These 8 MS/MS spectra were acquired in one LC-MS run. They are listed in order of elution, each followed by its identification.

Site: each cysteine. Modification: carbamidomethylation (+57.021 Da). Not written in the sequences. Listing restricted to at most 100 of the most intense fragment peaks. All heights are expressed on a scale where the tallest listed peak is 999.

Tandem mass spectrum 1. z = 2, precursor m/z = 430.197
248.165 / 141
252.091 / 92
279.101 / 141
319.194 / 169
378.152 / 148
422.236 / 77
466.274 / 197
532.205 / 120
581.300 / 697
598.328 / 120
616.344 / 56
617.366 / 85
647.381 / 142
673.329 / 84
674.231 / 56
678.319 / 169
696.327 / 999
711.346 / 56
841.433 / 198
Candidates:
1) YDDFATK [99%]
Modified residues: none
Bond coverage: 5 of 6
Identified fragments: 248.165 -> y2, 279.101 -> b2, 319.194 -> y3, 466.274 -> y4, 581.300 -> y5, 678.319 -> y6-18, 696.327 -> y6

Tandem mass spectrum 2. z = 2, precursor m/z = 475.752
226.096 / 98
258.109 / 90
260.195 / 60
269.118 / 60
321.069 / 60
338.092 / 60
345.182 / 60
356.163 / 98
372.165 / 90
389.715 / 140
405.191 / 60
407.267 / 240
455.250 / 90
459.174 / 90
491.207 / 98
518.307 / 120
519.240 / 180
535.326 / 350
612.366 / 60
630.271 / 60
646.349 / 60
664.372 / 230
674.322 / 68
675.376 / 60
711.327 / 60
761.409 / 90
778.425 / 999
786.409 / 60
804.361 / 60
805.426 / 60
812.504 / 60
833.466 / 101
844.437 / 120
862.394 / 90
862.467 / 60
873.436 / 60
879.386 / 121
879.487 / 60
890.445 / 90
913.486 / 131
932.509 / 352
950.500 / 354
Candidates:
1) ATNEQFLK [99%]
Modified residues: none
Bond coverage: 5 of 7
Identified fragments: 260.195 -> y2, 389.715 -> y6(2+), 407.267 -> y3, 518.307 -> y4-17, 535.326 -> y4, 646.349 -> y5-18, 664.372 -> y5, 778.425 -> y6, 950.500 -> p

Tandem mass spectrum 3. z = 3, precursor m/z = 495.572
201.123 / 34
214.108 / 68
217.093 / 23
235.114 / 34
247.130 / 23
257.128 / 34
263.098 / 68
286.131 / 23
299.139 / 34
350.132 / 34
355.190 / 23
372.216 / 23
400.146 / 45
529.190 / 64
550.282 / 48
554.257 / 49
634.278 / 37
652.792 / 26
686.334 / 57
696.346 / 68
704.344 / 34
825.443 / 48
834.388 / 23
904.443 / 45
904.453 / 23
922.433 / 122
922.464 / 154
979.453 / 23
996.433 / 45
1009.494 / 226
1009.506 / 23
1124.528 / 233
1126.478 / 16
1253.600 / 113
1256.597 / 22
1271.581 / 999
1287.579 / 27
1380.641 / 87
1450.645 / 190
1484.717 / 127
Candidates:
1) NVFDSPEKEYEK [90%]
Modified residues: none
Bond coverage: 5 of 11
Identified fragments: 554.257 -> y9-17(2+), 696.346 -> y5, 904.443 -> y7-18, 922.464 -> y7, 1009.494 -> y8, 1124.528 -> y9, 1253.600 -> y10-18, 1271.581 -> y10

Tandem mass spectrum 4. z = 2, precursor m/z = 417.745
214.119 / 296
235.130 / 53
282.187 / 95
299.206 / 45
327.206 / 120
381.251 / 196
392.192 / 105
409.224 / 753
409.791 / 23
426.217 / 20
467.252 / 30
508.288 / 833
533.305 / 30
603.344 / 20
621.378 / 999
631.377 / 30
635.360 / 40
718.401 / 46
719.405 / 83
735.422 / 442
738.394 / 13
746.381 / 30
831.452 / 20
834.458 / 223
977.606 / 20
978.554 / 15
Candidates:
1) VNLVYAR [99%]
Modified residues: none
Bond coverage: 4 of 6
Identified fragments: 214.119 -> b2, 327.206 -> b3, 392.192 -> y3-17, 409.224 -> y3, 508.288 -> y4, 621.378 -> y5, 718.401 -> y6-17, 735.422 -> y6

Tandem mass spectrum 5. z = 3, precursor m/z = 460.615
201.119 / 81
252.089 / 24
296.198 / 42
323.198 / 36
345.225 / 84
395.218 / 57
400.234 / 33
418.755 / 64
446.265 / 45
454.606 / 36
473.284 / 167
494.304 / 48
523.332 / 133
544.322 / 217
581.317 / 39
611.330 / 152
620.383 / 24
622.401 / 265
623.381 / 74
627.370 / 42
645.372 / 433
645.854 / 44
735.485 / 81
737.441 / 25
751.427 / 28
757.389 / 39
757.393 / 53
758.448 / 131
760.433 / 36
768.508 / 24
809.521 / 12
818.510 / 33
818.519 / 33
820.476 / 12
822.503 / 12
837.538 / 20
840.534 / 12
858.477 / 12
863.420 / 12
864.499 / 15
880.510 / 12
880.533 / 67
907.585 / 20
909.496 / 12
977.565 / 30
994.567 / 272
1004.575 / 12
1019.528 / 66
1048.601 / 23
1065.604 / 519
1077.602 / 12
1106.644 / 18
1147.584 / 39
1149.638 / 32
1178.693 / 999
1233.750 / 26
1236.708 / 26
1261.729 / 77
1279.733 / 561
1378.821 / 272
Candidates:
1) KPPTVVITAQAVR [99%]
Modified residues: none
Bond coverage: 7 of 12
Identified fragments: 345.225 -> y3, 454.606 -> p-18(3+), 473.284 -> y4, 523.332 -> b5, 544.322 -> y5, 622.401 -> b6, 645.372 -> y6, 735.485 -> b7, 758.448 -> y7, 818.510 -> b8-18, 1106.644 -> b11, 1233.750 -> y12-18
Apparently also in the isolation window: VTLANLRPNPGAR [z=3] - 400.234 -> y4, 611.330 -> y6, 880.510 -> y8, 1279.733 -> y12

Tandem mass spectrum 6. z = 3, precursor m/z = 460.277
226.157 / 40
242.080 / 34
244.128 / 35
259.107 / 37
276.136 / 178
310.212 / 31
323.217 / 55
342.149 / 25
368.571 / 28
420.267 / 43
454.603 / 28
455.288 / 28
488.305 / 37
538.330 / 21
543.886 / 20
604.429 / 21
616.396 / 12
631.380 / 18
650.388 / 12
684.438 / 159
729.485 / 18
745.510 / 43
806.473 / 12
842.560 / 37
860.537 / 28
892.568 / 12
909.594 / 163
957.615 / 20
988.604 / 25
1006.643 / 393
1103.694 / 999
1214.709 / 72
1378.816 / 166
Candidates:
1) FQPPPKPVIIDK [90%]
Modified residues: none
Bond coverage: 5 of 11
Identified fragments: 226.157 -> int PK, 244.128 -> y2-18, 259.107 -> b2-17, 276.136 -> b2, 368.571 -> y10(3+), 420.267 -> int PPPK, 454.603 -> p-17(3+), 455.288 -> y8(2+), 488.305 -> y4, 538.330 -> int PVIID, 684.438 -> y6, 892.568 -> y8-17, 909.594 -> y8, 988.604 -> y9-18, 1006.643 -> y9, 1103.694 -> y10, 1214.709 -> b11-18, 1378.816 -> p

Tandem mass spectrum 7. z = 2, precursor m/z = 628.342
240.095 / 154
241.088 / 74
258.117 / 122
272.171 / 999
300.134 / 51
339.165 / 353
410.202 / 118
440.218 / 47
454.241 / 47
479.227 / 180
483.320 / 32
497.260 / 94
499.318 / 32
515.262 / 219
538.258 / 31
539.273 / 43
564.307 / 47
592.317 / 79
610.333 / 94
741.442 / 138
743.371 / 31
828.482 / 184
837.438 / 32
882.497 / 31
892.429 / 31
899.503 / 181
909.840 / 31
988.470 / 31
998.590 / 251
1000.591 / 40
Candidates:
1) EQVASLIGADPR [90%]
Modified residues: none
Bond coverage: 3 of 11
Identified fragments: 240.095 -> b2-18, 272.171 -> y2, 339.165 -> b3-18, 410.202 -> b4-18, 440.218 -> y4-18, 515.262 -> y5, 610.333 -> y6-18, 899.503 -> y9

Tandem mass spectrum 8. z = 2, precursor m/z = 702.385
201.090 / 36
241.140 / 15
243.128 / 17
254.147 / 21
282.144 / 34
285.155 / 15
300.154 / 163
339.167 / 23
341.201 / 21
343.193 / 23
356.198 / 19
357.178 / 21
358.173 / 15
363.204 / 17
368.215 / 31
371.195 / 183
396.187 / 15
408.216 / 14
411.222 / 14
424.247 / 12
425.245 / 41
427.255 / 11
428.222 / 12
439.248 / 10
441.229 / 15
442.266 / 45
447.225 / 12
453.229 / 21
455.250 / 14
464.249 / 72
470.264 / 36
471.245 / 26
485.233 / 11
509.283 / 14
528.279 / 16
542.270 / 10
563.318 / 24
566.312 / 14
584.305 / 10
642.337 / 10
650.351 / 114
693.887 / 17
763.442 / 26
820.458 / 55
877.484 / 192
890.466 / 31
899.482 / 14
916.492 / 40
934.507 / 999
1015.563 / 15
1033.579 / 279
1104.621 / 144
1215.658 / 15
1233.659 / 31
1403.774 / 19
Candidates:
1) GIEAVGGGLSVTSTR [99%]
Modified residues: none
Bond coverage: 11 of 14
Identified fragments: 201.090 -> int EA, 282.144 -> b3-18, 300.154 -> b3, 357.178 -> int EAVG, 363.204 -> y3, 371.195 -> b4, 439.248 -> y9(2+), 447.225 -> y4-17, 464.249 -> y4, 470.264 -> b5, 509.283 -> b6-18, 563.318 -> y5, 584.305 -> b7, 650.351 -> y6, 763.442 -> y7, 820.458 -> y8, 877.484 -> y9, 916.492 -> y10-18, 934.507 -> y10, 1015.563 -> y11-18, 1033.579 -> y11, 1104.621 -> y12, 1215.658 -> y13-18, 1233.659 -> y13

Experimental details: Organism(s): Xenopus laevis. The study asks which chromatin-bound and nuclear proteins interact with Polo-like kinase 1 during unperturbed DNA replication in Xenopus egg extracts. Sperm nuclei replicated in extract for 15 or 60 minutes were cross-linked, their chromatin was sheared, and it was immunoprecipitated with anti-Plk1 or pre-immune control serum before shotgun proteomics. Formaldehyde cross-linked nuclei, sonication, immunoprecipitation with anti-Plk1 or pre-immune serum on protein A Sepharose, short SDS-PAGE, in-gel trypsin digestion; nanoRSLC C18 75 cm, 180 min gradient, TripleTOF 4600, DDA top 20 CID. Sample conditions: material: chromatin immunoprecipitate from sperm nuclei replicated in egg extract; extract: formaldehyde cross-linked chromatin immunoprecipitation, in-gel tryptic digest. Protein cleavage by trypsin. Recorded on TripleTOF 4600.